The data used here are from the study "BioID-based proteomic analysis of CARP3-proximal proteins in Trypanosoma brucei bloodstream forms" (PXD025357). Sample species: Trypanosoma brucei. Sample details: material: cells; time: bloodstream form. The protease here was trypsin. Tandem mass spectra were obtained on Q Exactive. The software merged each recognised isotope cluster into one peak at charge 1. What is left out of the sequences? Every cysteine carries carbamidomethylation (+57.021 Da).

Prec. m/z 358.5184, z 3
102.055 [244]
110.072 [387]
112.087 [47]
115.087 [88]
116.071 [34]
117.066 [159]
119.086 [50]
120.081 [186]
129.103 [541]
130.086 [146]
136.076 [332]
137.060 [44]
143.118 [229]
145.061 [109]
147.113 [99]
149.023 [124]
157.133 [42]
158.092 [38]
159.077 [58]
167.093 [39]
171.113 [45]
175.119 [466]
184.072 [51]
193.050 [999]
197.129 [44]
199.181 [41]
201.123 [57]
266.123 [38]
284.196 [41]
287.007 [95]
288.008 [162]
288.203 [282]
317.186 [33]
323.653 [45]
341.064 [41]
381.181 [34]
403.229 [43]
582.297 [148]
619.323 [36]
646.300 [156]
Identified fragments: 147.113 is y1 +K, 381.181 is y3 +M(+15.99)S, 646.300 is y6 +AGH, 323.653 is y6²⁺, 145.061 is b2 +GS, 129.103 is y1-H2O, 130.086 is y1-NH3, 582.297 is y6-CH4SO, 184.072 is b3-H2O, 117.066 is a2, 266.123 is int(AGH), 284.196 is int(GLI), 110.072 is Imm-H
Best match: GSGLIAGHM(+15.99)SK (prob. 90%)
Modified residues: oxidation on M9 | Elemental formula: C44H76N14O15S | Precursor error: -0.1 ppm | Bond coverage: 4 of 10 | Protein: Acetyl-CoA carboxylase, putative (Tb08.10K10.720, Q57YR7) | Residues whose order the peaks leave open: G1-S2, G3-I5, A6-H8, M9-S10